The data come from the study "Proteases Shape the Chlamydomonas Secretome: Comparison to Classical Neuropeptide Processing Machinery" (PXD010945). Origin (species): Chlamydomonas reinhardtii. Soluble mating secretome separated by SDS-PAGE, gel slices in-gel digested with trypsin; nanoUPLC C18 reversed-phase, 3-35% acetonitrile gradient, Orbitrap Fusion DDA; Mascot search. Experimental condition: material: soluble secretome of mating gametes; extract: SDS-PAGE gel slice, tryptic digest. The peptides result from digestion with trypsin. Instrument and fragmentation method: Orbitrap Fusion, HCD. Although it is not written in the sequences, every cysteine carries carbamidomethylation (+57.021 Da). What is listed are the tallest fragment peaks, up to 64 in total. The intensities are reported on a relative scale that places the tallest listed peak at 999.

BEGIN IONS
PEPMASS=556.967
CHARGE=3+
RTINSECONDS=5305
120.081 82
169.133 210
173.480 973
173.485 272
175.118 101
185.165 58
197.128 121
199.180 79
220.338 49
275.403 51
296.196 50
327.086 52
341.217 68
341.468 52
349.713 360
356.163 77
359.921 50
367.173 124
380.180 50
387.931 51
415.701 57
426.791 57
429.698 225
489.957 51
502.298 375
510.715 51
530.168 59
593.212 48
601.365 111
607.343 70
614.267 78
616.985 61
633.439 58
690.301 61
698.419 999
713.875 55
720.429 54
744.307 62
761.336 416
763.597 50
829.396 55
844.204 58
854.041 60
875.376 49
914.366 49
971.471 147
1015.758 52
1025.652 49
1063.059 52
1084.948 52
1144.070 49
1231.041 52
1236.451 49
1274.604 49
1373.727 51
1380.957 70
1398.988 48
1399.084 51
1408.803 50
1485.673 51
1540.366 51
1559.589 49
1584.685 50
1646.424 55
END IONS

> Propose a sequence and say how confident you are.
FGAHNYAPIPVVLDR (very strong)

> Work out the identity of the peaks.
120.081  Imm-F
169.133  int PV-CO
175.118  y1
197.128  int PV
296.196  int PVV
349.713  y6 2+
429.698  b8 2+
502.298  y4
601.365  y5
690.301  b6
698.419  y6
744.307  b7-NH3
761.336  b7
971.471  b9

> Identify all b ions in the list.
b6, b7, b8 and b9.

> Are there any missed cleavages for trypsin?
Missed sites: 0.

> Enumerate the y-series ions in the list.
y1, y4, y5 and y6.

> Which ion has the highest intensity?
The peak at m/z 698.419 belongs to y6, i.e. the last 6 residues (PVVLDR), charge 1+.